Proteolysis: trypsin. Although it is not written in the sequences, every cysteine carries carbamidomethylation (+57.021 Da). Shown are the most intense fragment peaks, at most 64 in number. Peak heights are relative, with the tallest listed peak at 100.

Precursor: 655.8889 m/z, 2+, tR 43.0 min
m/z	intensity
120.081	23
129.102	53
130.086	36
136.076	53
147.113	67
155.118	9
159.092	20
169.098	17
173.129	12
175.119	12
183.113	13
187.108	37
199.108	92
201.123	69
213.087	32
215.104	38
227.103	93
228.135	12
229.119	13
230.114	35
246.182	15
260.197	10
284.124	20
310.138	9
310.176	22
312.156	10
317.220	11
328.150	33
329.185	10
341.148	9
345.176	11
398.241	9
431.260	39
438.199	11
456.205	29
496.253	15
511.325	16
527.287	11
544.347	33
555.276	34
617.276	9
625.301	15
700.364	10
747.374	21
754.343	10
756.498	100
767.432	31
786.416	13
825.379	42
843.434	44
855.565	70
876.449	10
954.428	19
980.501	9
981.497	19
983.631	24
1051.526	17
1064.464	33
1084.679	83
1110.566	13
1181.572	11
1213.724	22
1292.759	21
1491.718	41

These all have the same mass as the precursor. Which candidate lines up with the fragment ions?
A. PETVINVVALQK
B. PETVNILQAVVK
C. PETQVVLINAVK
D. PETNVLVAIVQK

Option C, PETQVVLINAVK. Count of matched b and y ions: 6 for A, 9 for B, 15 for C and 6 for D.

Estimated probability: 0.99
Ions assigned: y1 147.113, y2 246.182, y3 317.220, y4 431.260, y5 544.347, y7 756.498, y8 855.565, y9 983.631, y10 1084.679, y11 1213.724, b2 227.103, b3 328.150, b4 456.205, b5 555.276, b7 767.432, y1-H2O 129.102, y1-NH3 130.086, b3-H2O 310.138, b4-H2O 438.199, a2 199.108, internal QV 228.135, internal TQ 230.114, internal INAV 398.241